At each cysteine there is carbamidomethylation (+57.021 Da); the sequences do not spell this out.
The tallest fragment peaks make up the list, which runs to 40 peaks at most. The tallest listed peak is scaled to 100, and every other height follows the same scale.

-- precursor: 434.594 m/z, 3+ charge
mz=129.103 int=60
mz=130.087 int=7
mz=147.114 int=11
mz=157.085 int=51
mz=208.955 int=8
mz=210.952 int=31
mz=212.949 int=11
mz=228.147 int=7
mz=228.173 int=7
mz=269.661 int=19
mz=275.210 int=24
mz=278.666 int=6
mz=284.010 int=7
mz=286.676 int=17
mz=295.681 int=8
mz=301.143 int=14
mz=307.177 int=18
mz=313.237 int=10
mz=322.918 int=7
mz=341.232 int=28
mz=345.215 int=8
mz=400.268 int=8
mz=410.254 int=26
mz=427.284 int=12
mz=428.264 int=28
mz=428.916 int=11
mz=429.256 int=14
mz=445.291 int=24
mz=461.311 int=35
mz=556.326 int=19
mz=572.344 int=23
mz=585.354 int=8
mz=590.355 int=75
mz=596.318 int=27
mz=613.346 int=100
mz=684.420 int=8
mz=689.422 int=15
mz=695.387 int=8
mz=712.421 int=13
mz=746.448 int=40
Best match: RALSQGVESVKK (high)
Mods: none; Share of listed intensity explained: 79%; Bonds covered: 9 of 11; Source protein: Mitochondrial import inner membrane translocase subunit TIM44 (TIMM44, O43615); Position in protein: 177-188; Taxon: Homo sapiens; Neutral mass: 1300.760 Da
Fragment annotation:
129.103 → y1-H2O
130.087 → y1-NH3
147.114 → y1
228.147 → b2
228.173 → internal-VK
269.661 → b5-H2O++
275.210 → y2
278.666 → b5++
286.676 → y5-H2O++
295.681 → y5++
307.177 → b6++
313.237 → a3
341.232 → b3
345.215 → y6++
400.268 → a4
410.254 → b4-H2O
428.264 → b4
428.916 → p-NH3+++
461.311 → y4
556.326 → b5
572.344 → y5-H2O
585.354 → a6
590.355 → y5
596.318 → b6-NH3
613.346 → b6
684.420 → a7
689.422 → y6
695.387 → b7-NH3
712.421 → b7
746.448 → y7

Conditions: The sample was prepared from Homo sapiens. The fragments were produced by HCD.